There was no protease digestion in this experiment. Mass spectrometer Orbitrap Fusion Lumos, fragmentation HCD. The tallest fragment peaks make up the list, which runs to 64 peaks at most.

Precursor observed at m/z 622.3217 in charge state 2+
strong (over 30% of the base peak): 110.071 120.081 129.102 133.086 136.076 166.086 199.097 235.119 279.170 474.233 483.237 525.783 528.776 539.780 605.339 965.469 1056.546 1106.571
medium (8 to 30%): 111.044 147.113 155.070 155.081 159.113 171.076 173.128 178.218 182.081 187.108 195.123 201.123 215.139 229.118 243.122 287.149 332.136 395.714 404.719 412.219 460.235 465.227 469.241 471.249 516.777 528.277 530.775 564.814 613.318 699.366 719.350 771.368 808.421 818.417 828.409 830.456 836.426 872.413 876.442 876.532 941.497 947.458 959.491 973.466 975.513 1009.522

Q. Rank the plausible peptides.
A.
1. HPDAKSTVELF (confidence 99%)

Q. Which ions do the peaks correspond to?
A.
110.071  Imm-H
120.081  Imm-F
166.086  y1
235.119  b2
279.170  y2
332.136  b3-H2O
412.219  internal PDAK
474.233  b9-H2O^2
483.237  b9^2
530.775  b10-H2O^2
539.780  b10^2
613.318  precursor-H2O^2
719.350  b7-H2O
818.417  b8-H2O
836.426  b8
947.458  b9-H2O
965.469  b9
1009.522  y9
1106.571  y10

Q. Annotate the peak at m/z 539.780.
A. m/z 539.780, ion b10^2, the first 10 residues (HPDAKSTVEL), charge 2+.

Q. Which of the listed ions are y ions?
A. y1, y2, y9 and y10.